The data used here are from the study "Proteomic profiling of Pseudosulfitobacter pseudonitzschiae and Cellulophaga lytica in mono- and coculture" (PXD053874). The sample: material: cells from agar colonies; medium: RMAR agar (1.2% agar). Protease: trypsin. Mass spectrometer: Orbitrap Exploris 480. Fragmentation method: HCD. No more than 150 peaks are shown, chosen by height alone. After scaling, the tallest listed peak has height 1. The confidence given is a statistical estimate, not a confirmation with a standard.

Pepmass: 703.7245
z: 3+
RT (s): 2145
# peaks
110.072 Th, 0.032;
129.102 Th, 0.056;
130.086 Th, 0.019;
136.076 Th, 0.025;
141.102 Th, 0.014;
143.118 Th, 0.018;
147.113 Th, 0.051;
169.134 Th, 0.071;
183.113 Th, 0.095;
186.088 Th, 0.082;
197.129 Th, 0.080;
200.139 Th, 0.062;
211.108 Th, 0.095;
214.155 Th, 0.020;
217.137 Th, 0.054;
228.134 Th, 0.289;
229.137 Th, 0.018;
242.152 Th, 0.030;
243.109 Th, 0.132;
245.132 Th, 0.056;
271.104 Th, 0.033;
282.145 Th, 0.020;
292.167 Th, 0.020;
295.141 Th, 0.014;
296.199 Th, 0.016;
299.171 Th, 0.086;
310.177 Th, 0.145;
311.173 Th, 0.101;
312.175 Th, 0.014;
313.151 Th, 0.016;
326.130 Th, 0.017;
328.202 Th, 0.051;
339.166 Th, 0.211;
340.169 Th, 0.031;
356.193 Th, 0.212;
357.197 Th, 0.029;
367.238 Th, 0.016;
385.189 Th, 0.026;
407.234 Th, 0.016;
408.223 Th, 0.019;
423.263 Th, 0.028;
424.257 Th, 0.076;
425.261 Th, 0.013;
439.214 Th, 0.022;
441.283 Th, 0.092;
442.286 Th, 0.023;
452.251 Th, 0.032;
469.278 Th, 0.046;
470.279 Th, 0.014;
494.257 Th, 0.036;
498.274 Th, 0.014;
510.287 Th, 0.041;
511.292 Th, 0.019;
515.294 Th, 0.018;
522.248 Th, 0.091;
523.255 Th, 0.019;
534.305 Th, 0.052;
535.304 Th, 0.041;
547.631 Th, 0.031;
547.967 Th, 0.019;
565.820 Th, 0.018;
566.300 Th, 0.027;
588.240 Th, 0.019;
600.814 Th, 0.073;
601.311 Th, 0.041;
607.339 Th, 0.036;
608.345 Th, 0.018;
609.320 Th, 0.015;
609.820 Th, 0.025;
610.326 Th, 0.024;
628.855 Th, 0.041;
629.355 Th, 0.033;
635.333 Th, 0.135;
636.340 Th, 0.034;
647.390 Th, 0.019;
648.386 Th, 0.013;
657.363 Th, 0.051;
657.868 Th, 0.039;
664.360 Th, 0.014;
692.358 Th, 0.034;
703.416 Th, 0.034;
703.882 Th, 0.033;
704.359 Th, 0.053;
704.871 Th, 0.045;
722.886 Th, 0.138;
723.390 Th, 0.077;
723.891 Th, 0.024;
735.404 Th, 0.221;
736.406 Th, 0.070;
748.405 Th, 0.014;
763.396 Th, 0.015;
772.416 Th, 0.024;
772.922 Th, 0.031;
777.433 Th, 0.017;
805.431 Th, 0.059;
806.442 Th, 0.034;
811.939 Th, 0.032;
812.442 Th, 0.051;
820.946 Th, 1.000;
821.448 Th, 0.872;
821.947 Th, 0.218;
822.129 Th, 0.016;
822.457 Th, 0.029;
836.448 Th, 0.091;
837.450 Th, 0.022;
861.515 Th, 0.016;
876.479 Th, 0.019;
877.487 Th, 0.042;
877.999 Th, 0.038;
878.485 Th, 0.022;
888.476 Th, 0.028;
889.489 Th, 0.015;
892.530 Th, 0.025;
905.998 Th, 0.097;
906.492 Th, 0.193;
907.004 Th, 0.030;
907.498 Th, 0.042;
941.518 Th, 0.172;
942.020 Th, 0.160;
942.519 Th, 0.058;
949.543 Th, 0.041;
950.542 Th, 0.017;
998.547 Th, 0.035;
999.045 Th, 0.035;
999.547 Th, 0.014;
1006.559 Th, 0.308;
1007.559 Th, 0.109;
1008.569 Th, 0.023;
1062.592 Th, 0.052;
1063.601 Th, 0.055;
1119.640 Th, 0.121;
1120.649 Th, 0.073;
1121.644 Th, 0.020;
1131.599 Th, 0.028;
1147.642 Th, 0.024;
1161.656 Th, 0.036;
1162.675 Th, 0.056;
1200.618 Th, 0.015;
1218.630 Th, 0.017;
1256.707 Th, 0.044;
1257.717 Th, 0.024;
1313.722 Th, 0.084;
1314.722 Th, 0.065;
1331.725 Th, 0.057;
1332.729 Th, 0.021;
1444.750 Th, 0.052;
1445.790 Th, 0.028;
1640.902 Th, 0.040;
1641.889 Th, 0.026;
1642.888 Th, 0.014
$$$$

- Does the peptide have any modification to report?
  No, none.

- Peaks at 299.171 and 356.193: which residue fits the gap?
  The spacing comes out at 57.022. That corresponds to glycine (G), residue mass 57.021.

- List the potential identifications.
  LNAGIPVMGHLGLTPQSIYK - 99%

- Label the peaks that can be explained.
  110.07 = immonium H, 129.10 = y1-H2O, 130.09 = y1-NH3, 136.08 = immonium Y, 147.11 = y1, 169.13 = PV-CO internal, 186.09 = NA internal, 197.13 = PV internal, 200.14 = a2, 211.11 = b2-NH3, 228.13 = b2, 229.14 = b2 isotope, 242.15 = AGI internal, 243.11 = NAG internal, 282.15 = b3-NH3, 292.17 = y2-H2O, 295.14 = PQS-H2O internal, 299.17 = b3, 310.18 = y2, 313.15 = PQS internal, 326.13 = MGH internal, 339.17 = b4-NH3, 340.17 = b4-NH3 isotope, 356.19 = b4, 357.20 = b4 isotope, 385.19 = PVMG internal, 423.26 = y3, 439.21 = MGHL internal, 441.28 = a5, 442.29 = a5 isotope, 452.25 = b5-NH3, 469.28 = b5, 470.28 = b5 isotope, 510.29 = y4, 511.29 = y4 isotope, 522.25 = PVMGH internal, 523.26 = PVMGH internal isotope, 628.86 = y11++, 629.36 = y11++ isotope, 635.33 = PVMGHL internal, 636.34 = PVMGHL internal isotope, 647.39 = b7-H2O, 657.36 = y12++, 657.87 = y12++ isotope, 722.89 = y13++, 723.39 = y13++ isotope, 723.89 = y13++ 2nd isotope, 735.40 = y6, 736.41 = y6 isotope, 772.42 = y14++, 772.92 = y14++ isotope, 811.94 = y15-H2O++, 812.44 = y15-H2O++ isotope, 820.95 = y15++, 821.45 = y15++ isotope, 821.95 = y15++ 2nd isotope, 836.45 = y7, 837.45 = y7 isotope, 877.49 = y16++, 906.00 = y17++, 906.49 = y17++ isotope, 941.52 = y18++, 942.02 = y18++ isotope, 942.52 = y18++ 2nd isotope, 949.54 = y8, 950.54 = y8 isotope, 998.55 = y19++, 999.05 = y19++ isotope, 999.55 = y19++ 2nd isotope, 1006.56 = y9, 1007.56 = y9 isotope, 1008.57 = y9 2nd isotope, 1119.64 = y10, 1120.65 = y10 isotope, 1121.64 = y10 2nd isotope, 1256.71 = y11, 1257.72 = y11 isotope, 1313.72 = y12, 1314.72 = y12 isotope, 1444.75 = y13